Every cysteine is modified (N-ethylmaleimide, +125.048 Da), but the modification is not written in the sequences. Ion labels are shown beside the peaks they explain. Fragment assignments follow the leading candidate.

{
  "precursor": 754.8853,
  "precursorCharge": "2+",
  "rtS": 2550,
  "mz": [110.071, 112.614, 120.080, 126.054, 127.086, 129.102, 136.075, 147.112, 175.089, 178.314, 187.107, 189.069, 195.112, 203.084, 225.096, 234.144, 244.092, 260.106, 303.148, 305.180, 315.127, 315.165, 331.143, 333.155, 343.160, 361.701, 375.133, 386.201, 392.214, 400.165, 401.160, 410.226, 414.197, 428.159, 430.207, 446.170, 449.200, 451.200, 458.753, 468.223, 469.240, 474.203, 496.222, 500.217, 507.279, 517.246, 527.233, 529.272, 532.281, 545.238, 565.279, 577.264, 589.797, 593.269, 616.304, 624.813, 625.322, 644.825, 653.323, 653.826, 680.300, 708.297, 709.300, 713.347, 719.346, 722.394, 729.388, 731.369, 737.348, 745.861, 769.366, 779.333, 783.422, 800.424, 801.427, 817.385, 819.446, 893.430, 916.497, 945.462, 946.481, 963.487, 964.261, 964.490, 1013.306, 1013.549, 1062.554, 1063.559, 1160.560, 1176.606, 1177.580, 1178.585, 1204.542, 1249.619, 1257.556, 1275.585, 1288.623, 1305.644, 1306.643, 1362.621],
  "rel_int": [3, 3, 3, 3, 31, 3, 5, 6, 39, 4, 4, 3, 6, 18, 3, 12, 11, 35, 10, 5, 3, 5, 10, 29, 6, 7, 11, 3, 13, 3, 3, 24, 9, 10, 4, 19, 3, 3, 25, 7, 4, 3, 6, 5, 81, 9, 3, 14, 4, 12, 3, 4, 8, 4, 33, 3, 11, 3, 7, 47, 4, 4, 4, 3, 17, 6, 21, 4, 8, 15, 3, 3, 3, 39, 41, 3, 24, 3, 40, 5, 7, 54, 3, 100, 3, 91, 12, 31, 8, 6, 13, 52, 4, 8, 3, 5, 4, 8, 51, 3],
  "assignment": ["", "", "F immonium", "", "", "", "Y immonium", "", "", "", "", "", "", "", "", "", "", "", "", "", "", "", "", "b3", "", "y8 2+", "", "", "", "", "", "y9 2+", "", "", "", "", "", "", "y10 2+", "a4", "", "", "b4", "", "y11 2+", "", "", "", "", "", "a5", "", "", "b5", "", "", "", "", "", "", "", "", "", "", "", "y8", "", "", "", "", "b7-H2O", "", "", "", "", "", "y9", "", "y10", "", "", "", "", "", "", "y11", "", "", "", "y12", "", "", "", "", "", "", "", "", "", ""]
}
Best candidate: FGQYPPPPPGAAGPR - 70%

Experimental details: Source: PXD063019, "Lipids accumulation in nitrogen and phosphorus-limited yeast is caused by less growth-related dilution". The study's record names Yarrowia lipolytica and Rhodotorula toruloides. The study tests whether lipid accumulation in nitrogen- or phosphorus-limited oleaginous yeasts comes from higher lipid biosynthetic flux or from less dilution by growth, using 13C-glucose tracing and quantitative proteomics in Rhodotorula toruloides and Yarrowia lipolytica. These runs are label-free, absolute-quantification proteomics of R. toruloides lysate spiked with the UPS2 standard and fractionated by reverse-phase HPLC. Conditions of this sample: strain: IFO0880; material: cells; method: label-free data-dependent acquisition, Orbitrap Fusion Lumos. The peptides come from proteins digested with trypsin. Fragment ions were generated by HCD.